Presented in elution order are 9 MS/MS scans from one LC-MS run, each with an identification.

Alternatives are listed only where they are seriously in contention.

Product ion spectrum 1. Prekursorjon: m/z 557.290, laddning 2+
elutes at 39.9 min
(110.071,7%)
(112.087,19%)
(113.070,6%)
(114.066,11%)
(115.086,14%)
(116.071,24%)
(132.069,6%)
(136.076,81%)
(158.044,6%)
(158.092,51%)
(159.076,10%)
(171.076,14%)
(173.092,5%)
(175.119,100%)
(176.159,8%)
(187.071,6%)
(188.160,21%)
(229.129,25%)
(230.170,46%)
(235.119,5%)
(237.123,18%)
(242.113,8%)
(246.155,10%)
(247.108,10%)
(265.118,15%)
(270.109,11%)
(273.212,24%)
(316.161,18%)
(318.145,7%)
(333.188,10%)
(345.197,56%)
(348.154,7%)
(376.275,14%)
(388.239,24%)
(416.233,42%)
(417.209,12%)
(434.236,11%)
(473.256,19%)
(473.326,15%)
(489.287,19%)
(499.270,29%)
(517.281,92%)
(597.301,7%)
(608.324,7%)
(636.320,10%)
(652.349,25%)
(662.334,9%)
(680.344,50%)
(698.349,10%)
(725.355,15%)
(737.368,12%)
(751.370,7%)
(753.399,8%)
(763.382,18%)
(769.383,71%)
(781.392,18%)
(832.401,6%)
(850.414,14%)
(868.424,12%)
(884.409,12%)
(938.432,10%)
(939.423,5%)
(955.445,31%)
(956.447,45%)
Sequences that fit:
- [+229.1629]-DATYTSAR [near certain]
Modifications: a TMT 6/10/11-plex tag on the N-terminus
Annotation:
m/z 175.119: y1+
m/z 246.155: y2+
m/z 333.188: y3+
m/z 434.236: y4+
m/z 597.301: y5+
m/z 698.349: y6+
m/z 769.383: y7+
m/z 345.197: b1+
m/z 416.233: b2+
m/z 517.281: b3+
m/z 680.344: b4+
m/z 781.392: b5+
m/z 868.424: b6+
m/z 158.092: y1-NH3+
m/z 229.129: y2-NH3+
m/z 316.161: y3-NH3+
m/z 417.209: y4-NH3+
m/z 751.370: y7-H2O+
m/z 499.270: b3-H2O+
m/z 662.334: b4-H2O+
m/z 763.382: b5-H2O+
m/z 850.414: b6-H2O+
m/z 388.239: a2+
m/z 489.287: a3+
m/z 652.349: a4+
m/z 753.399: a5+
m/z 159.076: int(SA)
m/z 173.092: int(AT)
m/z 237.123: int(TY-CO)
m/z 247.108: int(TY-H2O)
m/z 265.118: int(TY)
m/z 112.087: imm. R-NH3
m/z 136.076: imm. Y
m/z 230.170: tag ion

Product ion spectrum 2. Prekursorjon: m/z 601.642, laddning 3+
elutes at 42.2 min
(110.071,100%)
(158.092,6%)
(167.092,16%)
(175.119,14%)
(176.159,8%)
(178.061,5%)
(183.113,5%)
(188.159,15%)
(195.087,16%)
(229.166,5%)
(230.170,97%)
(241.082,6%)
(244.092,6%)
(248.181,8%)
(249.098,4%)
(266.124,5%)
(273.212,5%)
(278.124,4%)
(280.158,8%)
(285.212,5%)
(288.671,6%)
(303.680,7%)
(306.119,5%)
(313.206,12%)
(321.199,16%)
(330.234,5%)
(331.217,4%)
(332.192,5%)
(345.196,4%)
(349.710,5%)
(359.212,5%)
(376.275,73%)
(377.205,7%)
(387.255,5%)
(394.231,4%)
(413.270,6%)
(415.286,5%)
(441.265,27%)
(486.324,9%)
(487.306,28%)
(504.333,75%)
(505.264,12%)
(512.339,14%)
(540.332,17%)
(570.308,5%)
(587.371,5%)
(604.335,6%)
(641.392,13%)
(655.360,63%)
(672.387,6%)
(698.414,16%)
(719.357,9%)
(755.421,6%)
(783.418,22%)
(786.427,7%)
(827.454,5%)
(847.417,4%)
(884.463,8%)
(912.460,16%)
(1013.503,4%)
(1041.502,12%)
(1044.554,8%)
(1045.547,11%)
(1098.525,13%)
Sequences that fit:
- [+229.1629]-M[+15.9949]QVDQEEGHQK[+229.1629] [near certain]
Modifications: a TMT 6/10/11-plex tag on the N-terminus, oxidation on M1 and a TMT 6/10/11-plex tag on K11
Annotation:
m/z 376.275: y1+
m/z 504.333: y2+
m/z 641.392: y3+
m/z 321.199: y3++
m/z 698.414: y4+
m/z 349.710: y4++
m/z 827.454: y5+
m/z 377.205: b1+
m/z 505.264: b2+
m/z 604.335: b3+
m/z 719.357: b4+
m/z 847.417: b5+
m/z 486.324: y2-H2O+
m/z 487.306: y2-NH3+
m/z 441.265: b2-CH4SO+
m/z 540.332: b3-CH4SO+
m/z 655.360: b4-CH4SO+
m/z 783.418: b5-CH4SO+
m/z 912.460: b6-CH4SO+
m/z 1041.502: b7-CH4SO+
m/z 1098.525: b8-CH4SO+
m/z 110.071: imm. H
m/z 230.170: tag ion

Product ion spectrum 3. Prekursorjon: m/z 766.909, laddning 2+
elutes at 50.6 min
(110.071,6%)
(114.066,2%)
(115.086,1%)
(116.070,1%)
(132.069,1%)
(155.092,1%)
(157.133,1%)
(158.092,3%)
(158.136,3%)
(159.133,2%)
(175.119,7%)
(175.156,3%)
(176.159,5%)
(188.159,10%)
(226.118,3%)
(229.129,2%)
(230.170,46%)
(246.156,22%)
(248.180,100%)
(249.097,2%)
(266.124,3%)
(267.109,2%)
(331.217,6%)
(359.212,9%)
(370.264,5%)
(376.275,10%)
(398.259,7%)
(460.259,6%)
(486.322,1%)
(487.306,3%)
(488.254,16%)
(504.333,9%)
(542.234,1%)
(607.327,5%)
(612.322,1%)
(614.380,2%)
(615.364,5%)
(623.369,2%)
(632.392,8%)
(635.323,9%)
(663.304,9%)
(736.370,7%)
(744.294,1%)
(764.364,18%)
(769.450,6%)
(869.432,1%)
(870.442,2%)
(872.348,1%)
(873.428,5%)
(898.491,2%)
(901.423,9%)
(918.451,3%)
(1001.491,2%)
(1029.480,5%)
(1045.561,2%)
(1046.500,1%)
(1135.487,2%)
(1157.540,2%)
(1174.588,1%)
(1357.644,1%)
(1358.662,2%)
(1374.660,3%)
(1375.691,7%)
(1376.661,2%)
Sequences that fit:
- [+229.1629]-EEFEHQQK[+229.1629] [near certain]
Modifications: a TMT 6/10/11-plex tag on the N-terminus and a TMT 6/10/11-plex tag on K8
Annotation:
m/z 376.275: y1+
m/z 504.333: y2+
m/z 632.392: y3+
m/z 769.450: y4+
m/z 898.491: y5+
m/z 1045.561: y6+
m/z 359.212: b1+
m/z 488.254: b2+
m/z 635.323: b3+
m/z 764.364: b4+
m/z 901.423: b5+
m/z 1029.480: b6+
m/z 1157.540: b7+
m/z 486.322: y2-H2O+
m/z 487.306: y2-NH3+
m/z 614.380: y3-H2O+
m/z 615.364: y3-NH3+
m/z 331.217: a1+
m/z 460.259: a2+
m/z 607.327: a3+
m/z 736.370: a4+
m/z 873.428: a5+
m/z 1001.491: a6+
m/z 542.234: int(FEHQ)
m/z 110.071: imm. H
m/z 230.170: tag ion

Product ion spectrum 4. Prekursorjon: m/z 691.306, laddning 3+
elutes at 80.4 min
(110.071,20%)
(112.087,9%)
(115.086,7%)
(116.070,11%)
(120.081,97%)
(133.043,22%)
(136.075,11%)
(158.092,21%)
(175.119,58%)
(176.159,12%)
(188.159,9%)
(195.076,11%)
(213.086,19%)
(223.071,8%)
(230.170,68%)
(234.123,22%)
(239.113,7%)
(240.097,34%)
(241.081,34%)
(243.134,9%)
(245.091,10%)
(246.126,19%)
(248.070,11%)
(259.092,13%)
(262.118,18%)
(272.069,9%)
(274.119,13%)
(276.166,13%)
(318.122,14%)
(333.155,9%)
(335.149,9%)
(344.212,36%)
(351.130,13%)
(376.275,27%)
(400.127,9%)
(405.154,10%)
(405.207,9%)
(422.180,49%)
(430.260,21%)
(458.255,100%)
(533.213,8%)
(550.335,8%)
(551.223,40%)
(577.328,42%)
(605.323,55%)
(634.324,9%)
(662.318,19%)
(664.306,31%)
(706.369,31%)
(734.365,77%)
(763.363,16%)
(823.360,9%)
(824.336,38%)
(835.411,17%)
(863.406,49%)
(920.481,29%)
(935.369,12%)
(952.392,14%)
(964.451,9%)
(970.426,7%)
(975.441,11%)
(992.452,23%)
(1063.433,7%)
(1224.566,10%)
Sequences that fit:
- [+229.1629]-NNFEEEQQC[+57.0215]LESC[+57.0215]R [near certain]
Modifications: a TMT 6/10/11-plex tag on the N-terminus, carbamidomethylation on C9 and carbamidomethylation on C13
Annotation:
m/z 175.119: y1+
m/z 335.149: y2+
m/z 422.180: y3+
m/z 551.223: y4+
m/z 664.306: y5+
m/z 824.336: y6+
m/z 952.392: y7+
m/z 344.212: b1+
m/z 458.255: b2+
m/z 605.323: b3+
m/z 734.365: b4+
m/z 863.406: b5+
m/z 992.452: b6+
m/z 158.092: y1-NH3+
m/z 318.122: y2-NH3+
m/z 405.154: y3-NH3+
m/z 533.213: y4-H2O+
m/z 935.369: y7-NH3+
m/z 1063.433: y8-NH3+
m/z 430.260: a2+
m/z 577.328: a3+
m/z 706.369: a4+
m/z 835.411: a5+
m/z 964.451: a6+
m/z 234.123: int(NF-CO)
m/z 241.081: int(EE-H2O)
m/z 243.134: int(LE)
m/z 246.126: int(C[+57.0215]L-CO)
m/z 248.070: int(SC[+57.0215])
m/z 259.092: int(EE)
m/z 262.118: int(NF)
m/z 274.119: int(C[+57.0215]L)
m/z 112.087: imm. R-NH3
m/z 120.081: imm. F
m/z 133.043: imm. C(cam)
m/z 230.170: tag ion

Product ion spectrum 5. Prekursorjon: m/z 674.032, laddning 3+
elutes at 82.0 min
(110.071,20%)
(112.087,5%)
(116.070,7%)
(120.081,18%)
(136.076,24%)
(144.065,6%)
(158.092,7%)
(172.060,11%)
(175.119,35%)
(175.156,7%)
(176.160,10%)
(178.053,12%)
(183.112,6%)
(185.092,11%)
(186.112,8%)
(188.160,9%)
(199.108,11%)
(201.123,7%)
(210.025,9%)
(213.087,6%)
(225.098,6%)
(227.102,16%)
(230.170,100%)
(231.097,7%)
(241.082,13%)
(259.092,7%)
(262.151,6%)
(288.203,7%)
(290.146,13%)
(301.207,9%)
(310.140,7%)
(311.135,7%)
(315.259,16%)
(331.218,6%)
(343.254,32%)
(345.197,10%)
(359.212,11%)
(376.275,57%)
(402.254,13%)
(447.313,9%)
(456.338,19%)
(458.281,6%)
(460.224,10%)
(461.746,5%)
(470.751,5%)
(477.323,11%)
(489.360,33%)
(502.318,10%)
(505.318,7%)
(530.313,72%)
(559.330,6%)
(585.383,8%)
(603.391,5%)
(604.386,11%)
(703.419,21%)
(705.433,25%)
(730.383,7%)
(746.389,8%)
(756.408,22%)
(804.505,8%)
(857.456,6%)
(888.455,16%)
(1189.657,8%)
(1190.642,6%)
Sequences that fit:
- [+229.1629]-ATQPETTEEVTDLK[+229.1629] [near certain]
Modifications: a TMT 6/10/11-plex tag on the N-terminus and a TMT 6/10/11-plex tag on K14
Annotation:
m/z 376.275: y1+
m/z 489.360: y2+
m/z 604.386: y3+
m/z 705.433: y4+
m/z 804.505: y5+
m/z 301.207: b1+
m/z 402.254: b2+
m/z 530.313: b3+
m/z 756.408: b5+
m/z 857.456: b6+
m/z 502.318: a3+
m/z 230.170: tag ion

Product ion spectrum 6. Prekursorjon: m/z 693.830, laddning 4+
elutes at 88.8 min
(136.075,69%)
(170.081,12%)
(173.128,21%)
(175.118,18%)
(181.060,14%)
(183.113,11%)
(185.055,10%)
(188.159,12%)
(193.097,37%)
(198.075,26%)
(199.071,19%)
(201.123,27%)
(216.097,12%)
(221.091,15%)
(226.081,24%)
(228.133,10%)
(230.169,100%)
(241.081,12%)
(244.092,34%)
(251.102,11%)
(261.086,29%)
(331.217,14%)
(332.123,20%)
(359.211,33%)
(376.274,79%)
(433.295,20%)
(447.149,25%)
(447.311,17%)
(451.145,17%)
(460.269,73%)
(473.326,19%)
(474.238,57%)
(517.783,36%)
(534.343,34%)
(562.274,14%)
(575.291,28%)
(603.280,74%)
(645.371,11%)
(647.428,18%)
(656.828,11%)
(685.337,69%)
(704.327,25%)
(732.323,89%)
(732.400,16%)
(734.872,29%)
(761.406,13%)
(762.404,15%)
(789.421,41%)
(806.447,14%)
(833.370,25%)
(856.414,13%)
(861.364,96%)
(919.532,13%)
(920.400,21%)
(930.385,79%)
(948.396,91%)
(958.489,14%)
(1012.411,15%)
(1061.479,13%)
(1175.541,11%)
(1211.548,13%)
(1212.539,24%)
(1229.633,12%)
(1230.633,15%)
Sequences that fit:
- [+229.1629]-EDEEESLNEVGYDDIGGC[+57.0215]RK[+229.1629] [near certain]
Modifications: a TMT 6/10/11-plex tag on the N-terminus, carbamidomethylation on C18 and a TMT 6/10/11-plex tag on K20
Annotation:
m/z 376.274: y1+
m/z 806.447: y5+
m/z 919.532: y6+
m/z 460.269: y6++
m/z 517.783: y7++
m/z 575.291: y8++
m/z 656.828: y9++
m/z 685.337: y10++
m/z 734.872: y11++
m/z 856.414: y13++
m/z 359.211: b1+
m/z 474.238: b2+
m/z 603.280: b3+
m/z 732.323: b4+
m/z 861.364: b5+
m/z 948.396: b6+
m/z 1061.479: b7+
m/z 732.400: y4-NH3+
m/z 789.421: y5-NH3+
m/z 930.385: b6-H2O+
m/z 331.217: a1+
m/z 704.327: a4+
m/z 833.370: a5+
m/z 920.400: a6+
m/z 173.128: int(SL-CO)
m/z 183.113: int(SL-H2O)
m/z 193.097: int(GY-CO)
m/z 201.123: int(SL)
m/z 216.097: int(NE-CO)
m/z 221.091: int(GY)
m/z 226.081: int(NE-H2O)
m/z 228.133: int(LN)
m/z 244.092: int(NE)
m/z 451.145: int(GYDD)
m/z 136.075: imm. Y
m/z 230.169: tag ion

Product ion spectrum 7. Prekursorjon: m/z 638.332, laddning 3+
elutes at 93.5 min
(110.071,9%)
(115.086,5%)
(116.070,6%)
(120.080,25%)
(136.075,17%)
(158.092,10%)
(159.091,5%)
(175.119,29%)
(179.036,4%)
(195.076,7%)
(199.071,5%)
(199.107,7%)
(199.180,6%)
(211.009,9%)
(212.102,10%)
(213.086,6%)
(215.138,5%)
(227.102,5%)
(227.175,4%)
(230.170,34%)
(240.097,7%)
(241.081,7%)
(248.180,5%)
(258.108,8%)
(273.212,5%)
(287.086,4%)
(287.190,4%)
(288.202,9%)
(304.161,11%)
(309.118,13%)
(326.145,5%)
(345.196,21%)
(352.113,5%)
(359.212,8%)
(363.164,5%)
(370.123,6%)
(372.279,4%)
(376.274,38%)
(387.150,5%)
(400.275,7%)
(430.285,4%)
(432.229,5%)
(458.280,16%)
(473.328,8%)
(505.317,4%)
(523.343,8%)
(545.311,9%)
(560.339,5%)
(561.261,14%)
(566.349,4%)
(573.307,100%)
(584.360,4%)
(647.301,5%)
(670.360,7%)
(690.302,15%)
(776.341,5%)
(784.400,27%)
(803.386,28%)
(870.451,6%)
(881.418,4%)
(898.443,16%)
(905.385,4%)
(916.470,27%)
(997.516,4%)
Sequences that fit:
- [+229.1629]-DLDPNNVIIEQEER [near certain]
Modifications: a TMT 6/10/11-plex tag on the N-terminus
Annotation:
m/z 175.119: y1+
m/z 304.161: y2+
m/z 561.261: y4+
m/z 690.302: y5+
m/z 803.386: y6+
m/z 916.470: y7+
m/z 345.196: b1+
m/z 458.280: b2+
m/z 573.307: b3+
m/z 670.360: b4+
m/z 784.400: b5+
m/z 898.443: b6+
m/z 997.516: b7+
m/z 158.092: y1-NH3+
m/z 881.418: b6-NH3+
m/z 430.285: a2+
m/z 545.311: a3+
m/z 870.451: a6+
m/z 199.180: int(II-CO)
m/z 212.102: int(PN)
m/z 213.086: int(DP)
m/z 227.175: int(II)
m/z 240.097: int(EQ-H2O)
m/z 258.108: int(EQ)
m/z 326.145: int(PNN)
m/z 387.150: int(EQE)
m/z 230.170: tag ion

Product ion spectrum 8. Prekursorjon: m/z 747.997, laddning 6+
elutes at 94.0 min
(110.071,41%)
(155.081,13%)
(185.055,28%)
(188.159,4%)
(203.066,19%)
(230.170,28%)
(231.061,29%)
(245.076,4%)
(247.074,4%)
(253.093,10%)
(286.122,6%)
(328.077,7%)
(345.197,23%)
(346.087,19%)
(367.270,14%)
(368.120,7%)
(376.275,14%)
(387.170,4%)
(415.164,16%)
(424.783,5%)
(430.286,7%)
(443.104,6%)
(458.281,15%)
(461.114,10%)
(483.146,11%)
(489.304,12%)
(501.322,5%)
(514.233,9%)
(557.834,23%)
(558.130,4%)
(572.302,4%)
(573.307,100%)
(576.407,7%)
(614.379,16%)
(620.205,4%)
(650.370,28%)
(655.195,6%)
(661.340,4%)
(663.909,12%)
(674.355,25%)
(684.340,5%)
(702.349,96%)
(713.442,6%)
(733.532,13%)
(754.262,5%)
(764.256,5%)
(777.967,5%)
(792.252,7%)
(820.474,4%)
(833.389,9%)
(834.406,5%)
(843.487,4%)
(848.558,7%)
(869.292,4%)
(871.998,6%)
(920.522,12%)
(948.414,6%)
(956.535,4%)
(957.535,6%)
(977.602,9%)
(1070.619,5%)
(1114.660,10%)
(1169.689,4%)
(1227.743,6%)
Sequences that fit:
- [+229.1629]-DLDEMDDDDDDDDVGDHDDDHPGMEVVLHEDK[+229.1629]K[+229.1629] [near certain]
Modifications: a TMT 6/10/11-plex tag on the N-terminus, a TMT 6/10/11-plex tag on K32 and a TMT 6/10/11-plex tag on K33
Annotation:
m/z 376.275: y1+
m/z 733.532: y2+
m/z 367.270: y2++
m/z 848.558: y3+
m/z 424.783: y3++
m/z 977.602: y4+
m/z 489.304: y4++
m/z 1114.660: y5+
m/z 557.834: y5++
m/z 1227.743: y6+
m/z 614.379: y6++
m/z 663.909: y7++
m/z 713.442: y8++
m/z 777.967: y9++
m/z 843.487: y10++
m/z 871.998: y11++
m/z 920.522: y12++
m/z 345.197: b1+
m/z 458.281: b2+
m/z 573.307: b3+
m/z 702.349: b4+
m/z 833.389: b5+
m/z 948.414: b6+
m/z 684.340: b4-H2O+
m/z 430.286: a2+
m/z 674.355: a4+
m/z 155.081: int(PG)
m/z 203.066: int(DD-CO)
m/z 231.061: int(DD)
m/z 245.076: int(DE)
m/z 247.074: int(MD)
m/z 253.093: int(DH)
m/z 286.122: int(PGM)
m/z 346.087: int(DDD)
m/z 368.120: int(DHD)
m/z 415.164: int(PGME)
m/z 461.114: int(DDDD)
m/z 483.146: int(DHDD)
m/z 514.233: int(PGMEV)
m/z 110.071: imm. H
m/z 230.170: tag ion

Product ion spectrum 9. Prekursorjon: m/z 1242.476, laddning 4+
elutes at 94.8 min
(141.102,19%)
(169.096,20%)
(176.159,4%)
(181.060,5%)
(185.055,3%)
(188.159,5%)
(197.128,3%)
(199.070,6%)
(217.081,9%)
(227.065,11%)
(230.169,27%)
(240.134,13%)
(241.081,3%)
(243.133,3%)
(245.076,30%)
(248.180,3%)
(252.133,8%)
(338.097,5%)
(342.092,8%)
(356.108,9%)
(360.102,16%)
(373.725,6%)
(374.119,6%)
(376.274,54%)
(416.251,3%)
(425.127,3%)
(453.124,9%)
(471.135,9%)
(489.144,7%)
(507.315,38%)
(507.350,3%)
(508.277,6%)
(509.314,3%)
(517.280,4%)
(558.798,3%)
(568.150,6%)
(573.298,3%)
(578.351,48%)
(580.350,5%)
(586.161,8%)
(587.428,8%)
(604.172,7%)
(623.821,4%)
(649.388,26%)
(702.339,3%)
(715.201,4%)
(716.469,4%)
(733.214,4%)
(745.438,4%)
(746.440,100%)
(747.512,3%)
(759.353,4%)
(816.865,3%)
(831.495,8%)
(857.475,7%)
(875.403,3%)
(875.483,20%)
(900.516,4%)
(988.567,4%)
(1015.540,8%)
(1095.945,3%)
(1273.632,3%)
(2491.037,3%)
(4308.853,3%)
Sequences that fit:
- [+229.1629]-K[+229.1629]EDS[+79.9663]DEEEDDDS[+79.9663]EEDEEDDEDEDEDEDEIEPAAMK[+229.1629] [very likely]
Modifications: a TMT 6/10/11-plex tag on the N-terminus, a TMT 6/10/11-plex tag on K1, phosphorylation on S4, phosphorylation on S12 and a TMT 6/10/11-plex tag on K35
Annotation:
m/z 376.274: y1+
m/z 507.315: y2+
m/z 578.351: y3+
m/z 649.388: y4+
m/z 746.440: y5+
m/z 373.725: y5++
m/z 875.483: y6+
m/z 988.567: y7+
m/z 587.428: b1+
m/z 716.469: b2+
m/z 831.495: b3+
m/z 416.251: b3++
m/z 857.475: y6-H2O+
m/z 1095.945: y17-H2O++
m/z 900.516: b4-H3PO4+
m/z 1015.540: b5-H3PO4+
m/z 508.277: b5-H3PO4++
m/z 1273.632: b7-H3PO4+
m/z 759.353: b9-H3PO4++
m/z 816.865: b10-H3PO4++
m/z 141.102: int(PA-CO)
m/z 169.096: int(PA)
m/z 217.081: int(ED-CO)
m/z 227.065: int(ED-H2O)
m/z 240.134: int(PAA)
m/z 243.133: int(EI)
m/z 245.076: int(ED)
m/z 342.092: int(EDD-H2O)
m/z 356.108: int(DEE-H2O)
m/z 360.102: int(EDD)
m/z 374.119: int(DEE)
m/z 489.144: int(EEDD)
m/z 230.169: tag ion

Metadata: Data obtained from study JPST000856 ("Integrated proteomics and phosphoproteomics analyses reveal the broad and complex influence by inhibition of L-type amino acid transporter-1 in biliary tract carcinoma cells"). organism=Homo sapiens. Four biliary tract cancer cell lines were treated with the LAT1-specific inhibitor JPH203 to examine changes in protein expression and phosphorylation signalling. Treated and control samples of each cell line were labelled with tandem mass tags and analysed as whole proteome and as IMAC-enriched phosphoproteome, each labelled set split into several fractions. Recorded for this sample: strain: KKU-213; material: biliary tract cancer cells; extract: whole proteome. Proteolytic enzyme: trypsin. Measured on Q Exactive.